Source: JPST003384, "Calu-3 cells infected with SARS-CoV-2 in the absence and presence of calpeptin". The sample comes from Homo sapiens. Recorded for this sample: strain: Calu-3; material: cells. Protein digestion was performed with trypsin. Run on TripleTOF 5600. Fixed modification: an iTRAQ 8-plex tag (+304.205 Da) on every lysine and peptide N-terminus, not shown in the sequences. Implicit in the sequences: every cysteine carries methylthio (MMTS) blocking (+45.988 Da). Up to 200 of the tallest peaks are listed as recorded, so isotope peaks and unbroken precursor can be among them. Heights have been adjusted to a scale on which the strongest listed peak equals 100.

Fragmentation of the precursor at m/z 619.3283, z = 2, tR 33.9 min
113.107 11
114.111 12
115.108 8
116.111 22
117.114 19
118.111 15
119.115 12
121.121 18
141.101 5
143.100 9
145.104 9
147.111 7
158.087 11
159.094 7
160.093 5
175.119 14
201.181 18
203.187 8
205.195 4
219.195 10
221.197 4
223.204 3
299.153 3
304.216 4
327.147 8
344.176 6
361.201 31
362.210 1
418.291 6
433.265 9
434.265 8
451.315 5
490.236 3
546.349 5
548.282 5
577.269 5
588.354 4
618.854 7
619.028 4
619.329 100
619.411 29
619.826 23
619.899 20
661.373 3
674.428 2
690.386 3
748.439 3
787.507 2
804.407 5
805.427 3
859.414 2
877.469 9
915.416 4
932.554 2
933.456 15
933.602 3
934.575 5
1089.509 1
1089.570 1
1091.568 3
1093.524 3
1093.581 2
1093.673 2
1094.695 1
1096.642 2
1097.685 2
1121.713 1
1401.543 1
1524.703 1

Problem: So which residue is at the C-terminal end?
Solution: R, arginine.

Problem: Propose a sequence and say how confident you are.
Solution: ENISEWR - 95%

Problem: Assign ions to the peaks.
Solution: reporter 113.107; reporter 114.111; reporter 115.108; reporter 116.111; reporter 117.114; reporter 118.111; reporter 119.115; reporter 121.121; W immonium 159.094; y1 175.119; y2-NH3 344.176; y2 361.201; y3 490.236; y4 577.269; p 2+ 619.329; p 2+ M+1 619.826; b3 661.373; y6 804.407; b5 877.469